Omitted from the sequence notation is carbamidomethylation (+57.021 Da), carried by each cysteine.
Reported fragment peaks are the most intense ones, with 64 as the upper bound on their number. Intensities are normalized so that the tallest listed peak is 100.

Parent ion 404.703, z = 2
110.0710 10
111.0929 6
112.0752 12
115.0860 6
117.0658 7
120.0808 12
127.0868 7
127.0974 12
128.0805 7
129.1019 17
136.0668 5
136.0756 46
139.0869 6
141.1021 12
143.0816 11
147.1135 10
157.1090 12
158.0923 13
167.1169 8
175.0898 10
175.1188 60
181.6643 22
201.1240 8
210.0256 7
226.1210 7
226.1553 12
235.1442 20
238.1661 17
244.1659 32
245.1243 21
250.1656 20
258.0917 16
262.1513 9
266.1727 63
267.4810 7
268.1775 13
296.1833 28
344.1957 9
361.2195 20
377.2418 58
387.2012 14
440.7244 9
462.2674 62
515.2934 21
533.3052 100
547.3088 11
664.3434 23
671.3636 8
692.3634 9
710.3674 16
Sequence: GSMATVSR
Match confidence: firm, 99%
Not ruled out: -
Mods: none; Elemental formula: C31H57N11O12S; Theoretical neutral mass: 807.3909 Da; Bond coverage: 6 of 7; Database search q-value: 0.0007; Organism: Mycobacterium tuberculosis; Measured neutral mass: 807.391 Da; Stretches of unproven order: G1-S2
Ion assignments: 175.1188 is y1; 262.1513 is y2; 361.2195 is y3; 462.2674 is y4; 533.3052 is y5; 664.3434 is y6; 157.1090 is y1-H2O; 158.0923 is y1-NH3; 245.1243 is y2-NH3; 344.1957 is y3-NH3; 515.2934 is y5-H2O; 258.0917 is b3-H2O; 117.0658 is a2

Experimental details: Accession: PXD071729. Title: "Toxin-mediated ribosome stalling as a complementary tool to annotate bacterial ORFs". Sample origin: Mycobacterium tuberculosis H37Rv. Cleaved with trypsin. MS instrument: Orbitrap Eclipse.